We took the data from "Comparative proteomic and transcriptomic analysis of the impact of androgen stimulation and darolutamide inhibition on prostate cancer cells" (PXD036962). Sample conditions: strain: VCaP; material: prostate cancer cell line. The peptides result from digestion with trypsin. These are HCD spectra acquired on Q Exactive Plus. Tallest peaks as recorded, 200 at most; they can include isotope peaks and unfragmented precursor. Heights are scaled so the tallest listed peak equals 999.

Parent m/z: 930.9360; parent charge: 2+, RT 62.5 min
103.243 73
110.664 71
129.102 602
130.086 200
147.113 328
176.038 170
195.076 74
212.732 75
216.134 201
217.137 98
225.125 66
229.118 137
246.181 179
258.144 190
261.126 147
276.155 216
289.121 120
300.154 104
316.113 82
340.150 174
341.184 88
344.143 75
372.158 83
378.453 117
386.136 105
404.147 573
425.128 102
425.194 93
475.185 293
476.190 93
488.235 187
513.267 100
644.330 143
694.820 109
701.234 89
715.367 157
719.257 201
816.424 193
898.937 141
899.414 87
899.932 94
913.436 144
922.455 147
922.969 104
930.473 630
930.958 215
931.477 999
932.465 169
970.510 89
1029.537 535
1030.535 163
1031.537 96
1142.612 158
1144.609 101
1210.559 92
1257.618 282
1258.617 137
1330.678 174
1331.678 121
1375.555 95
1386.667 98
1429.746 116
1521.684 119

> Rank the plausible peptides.
[Formyl]-M[Oxidation]LDAEDIVNTARPDEK [90%]

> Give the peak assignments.
y1 +K 147.11
y2 +E 276.16
y4 +PD 488.24
y5 +R 644.33
y6 +A 715.37
y7 +T 816.42
y9 +VN 1029.54
y10 +I 1142.61
y11 +D 1257.62
y12 +E 1386.67
b1 +[Formyl]-M[Oxidation] 176.04
b2 +L 289.12
b3 +D 404.15
b4 +A 475.19
b6 +ED 719.26
y1-H2O 129.10
y1-NH3 130.09
y2-H2O 258.14
y8-NH3 913.44
b2-CH4SO 225.13
b3-CH4SO 340.15
b3-H2O 386.14
b6-H2O 701.23
a2 261.13
parent-CH4SO 2+ 898.94
int. LD 229.12
int. LDA 300.15
int. DAE 316.11
b4 13C 476.19
y9 13C 1030.54
y9 13C2 1031.54
y11 13C 1258.62